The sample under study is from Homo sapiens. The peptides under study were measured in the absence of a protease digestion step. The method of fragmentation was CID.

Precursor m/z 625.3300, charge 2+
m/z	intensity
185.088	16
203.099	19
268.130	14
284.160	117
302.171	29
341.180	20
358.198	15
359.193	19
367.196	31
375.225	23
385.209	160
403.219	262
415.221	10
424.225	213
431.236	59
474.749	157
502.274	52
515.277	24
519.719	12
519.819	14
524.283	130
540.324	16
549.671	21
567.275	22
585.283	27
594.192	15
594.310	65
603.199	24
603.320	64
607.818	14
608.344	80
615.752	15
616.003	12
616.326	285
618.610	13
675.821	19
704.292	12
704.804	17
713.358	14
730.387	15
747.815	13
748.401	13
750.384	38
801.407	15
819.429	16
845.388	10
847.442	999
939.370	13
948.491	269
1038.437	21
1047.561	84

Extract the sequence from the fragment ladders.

Precursor at m/z 625.3300 and 2+, hence neutral mass 1248.645 Da.

The y-ion series, read from the C-terminus, with a start of 19.018 (water plus a proton):
y? 431.236: +412.218 = a gap, not read here
y? 502.274: +71.038 = A
y? 603.320: +101.046 = T
y? 750.384: +147.064 = F
y? 847.442: +97.058 = P
y? 948.491: +101.049 = T
y? 1047.561: +99.070 = V
Gap between the last y ion and the whole peptide (MH+): 202.09 = a gap (could be A + M, or C + V, or T + T, in either order)

b ladder, starting at 1.007 for a proton, read from the N-terminus:
b? 302.171: +301.164 = a gap, not read here
b? 403.219: +101.048 = T
b? 819.429: +416.210 = a gap, not read here
From: last b ion; to: whole peptide (MH+ - H2O); difference: 412.21 = a gap, not read here

Result: <gap 202.09>VTPFTA<gap 412.218>, incomplete where a mass is shown.

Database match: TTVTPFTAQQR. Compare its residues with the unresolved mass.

202.09 Da is TT, whose residues add up to 202.095.
412.218 Da is QQR, whose residues add up to 412.218.
Peptide mass: 1248.646 Da (calculated).

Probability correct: 0.99
Annotated peaks: {"284.16": "b3-18", "302.17": "b3", "375.23": "a4", "385.21": "b4-18", "403.22": "b4", "415.22": "y7-18(2+)", "424.23": "y7(2+)", "431.24": "y3", "474.75": "y8(2+)", "502.27": "y4", "515.28": "y9-18(2+)", "524.28": "y9(2+)", "603.32": "y5", "616.33": "prec-18(2+)", "750.38": "y6", "801.41": "b8-18", "819.43": "b8", "847.44": "y7", "948.49": "y8", "1047.56": "y9"}